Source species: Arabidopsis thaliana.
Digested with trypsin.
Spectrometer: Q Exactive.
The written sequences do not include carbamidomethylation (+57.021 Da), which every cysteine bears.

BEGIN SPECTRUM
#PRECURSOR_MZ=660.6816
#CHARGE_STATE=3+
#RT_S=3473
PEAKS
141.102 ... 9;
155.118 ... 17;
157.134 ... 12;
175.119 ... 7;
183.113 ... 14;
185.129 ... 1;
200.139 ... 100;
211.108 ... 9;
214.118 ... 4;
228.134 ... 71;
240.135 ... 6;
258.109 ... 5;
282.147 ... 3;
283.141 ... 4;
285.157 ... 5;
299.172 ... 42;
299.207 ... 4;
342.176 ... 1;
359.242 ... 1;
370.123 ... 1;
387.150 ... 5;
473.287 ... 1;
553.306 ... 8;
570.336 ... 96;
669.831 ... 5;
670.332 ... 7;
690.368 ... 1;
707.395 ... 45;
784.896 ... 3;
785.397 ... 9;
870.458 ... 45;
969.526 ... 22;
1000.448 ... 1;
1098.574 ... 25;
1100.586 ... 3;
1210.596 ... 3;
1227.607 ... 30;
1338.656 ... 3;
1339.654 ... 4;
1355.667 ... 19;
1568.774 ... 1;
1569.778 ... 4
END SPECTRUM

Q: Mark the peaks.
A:
y1: 175.119
y3: 359.242
y4: 473.287
y5: 570.336
y6: 707.395
y7: 870.458
y8: 969.526
y9: 1098.574
y10: 1227.607
y11: 1355.667
y14: 1568.774
y14++: 784.896
b2: 228.134
b3: 299.172
y5-NH3: 553.306
y6-NH3: 690.368
y10-NH3: 1210.596
y11-NH3: 1338.656
y11-NH3++: 669.831
b2-NH3: 211.108
b3-NH3: 282.147
a2: 200.139
internal-IA-CO: 157.134
internal-IA: 185.129
internal-GGV: 214.118
internal-QE: 258.109
internal-PNA: 283.141
internal-GVQ: 285.157
internal-GGVQ: 342.176
internal-QEE: 387.150
y11-NH3++ iso1: 670.332
y11-NH3 iso1: 1339.654

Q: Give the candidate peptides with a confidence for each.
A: NIAIGGVQEEVYHPNALR (0.99)

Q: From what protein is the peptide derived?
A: Aquaporin TIP1-2 (TIP1-2, Q41963), residues 5 to 22.